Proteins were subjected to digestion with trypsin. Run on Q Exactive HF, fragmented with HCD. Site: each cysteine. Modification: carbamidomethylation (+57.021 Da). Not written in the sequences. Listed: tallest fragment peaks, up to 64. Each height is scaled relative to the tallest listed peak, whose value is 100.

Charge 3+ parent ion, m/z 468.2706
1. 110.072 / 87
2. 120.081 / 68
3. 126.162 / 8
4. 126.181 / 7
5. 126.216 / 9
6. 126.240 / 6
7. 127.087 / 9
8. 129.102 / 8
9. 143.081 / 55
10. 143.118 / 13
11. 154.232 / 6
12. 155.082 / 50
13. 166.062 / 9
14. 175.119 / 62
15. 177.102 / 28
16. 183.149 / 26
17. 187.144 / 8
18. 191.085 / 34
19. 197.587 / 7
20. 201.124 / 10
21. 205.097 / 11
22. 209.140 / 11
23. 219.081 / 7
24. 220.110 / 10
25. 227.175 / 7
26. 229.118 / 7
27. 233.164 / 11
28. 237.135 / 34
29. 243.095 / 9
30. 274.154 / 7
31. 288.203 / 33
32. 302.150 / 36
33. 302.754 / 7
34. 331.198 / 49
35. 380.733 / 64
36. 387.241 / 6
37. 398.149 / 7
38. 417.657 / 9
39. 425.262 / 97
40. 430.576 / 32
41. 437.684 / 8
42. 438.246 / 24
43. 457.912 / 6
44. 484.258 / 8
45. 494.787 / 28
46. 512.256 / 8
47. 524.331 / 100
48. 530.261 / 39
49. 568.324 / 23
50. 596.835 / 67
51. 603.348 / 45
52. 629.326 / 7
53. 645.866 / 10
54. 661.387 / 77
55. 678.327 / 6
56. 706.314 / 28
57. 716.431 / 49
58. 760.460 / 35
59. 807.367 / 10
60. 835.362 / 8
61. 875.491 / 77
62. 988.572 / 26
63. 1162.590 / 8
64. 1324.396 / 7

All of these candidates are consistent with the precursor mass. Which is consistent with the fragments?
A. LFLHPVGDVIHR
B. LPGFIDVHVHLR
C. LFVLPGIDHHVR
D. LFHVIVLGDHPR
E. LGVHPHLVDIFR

Pick B, LPGFIDVHVHLR. b and y ions with a match: 3 for A, 14 for B, 1 for C, 1 for D and 1 for E.

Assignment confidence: almost certain
Annotation: imm H at 110.072, imm F at 120.081, PG-CO internal at 127.087, PG internal at 155.082, y(1) at 175.119, GF-CO internal at 177.102, a(2) at 183.149, ID-CO internal at 201.124, GF internal at 205.097, VH-CO internal at 209.140, ID internal at 229.118, VH internal at 237.135, y(2) at 288.203, PGF internal at 302.150, y(5)²⁺ at 331.198, y(6)²⁺ at 380.733, y(3) at 425.262, y(11)³⁺ at 430.576, y(7)²⁺ at 438.246, y(8)²⁺ at 494.787, y(4) at 524.331, PGFID internal at 530.261, y(9)²⁺ at 568.324, y(10)²⁺ at 596.835, PGFIDV internal at 629.326, y(5) at 661.387, y(6) at 760.460, y(7) at 875.491, y(8) at 988.572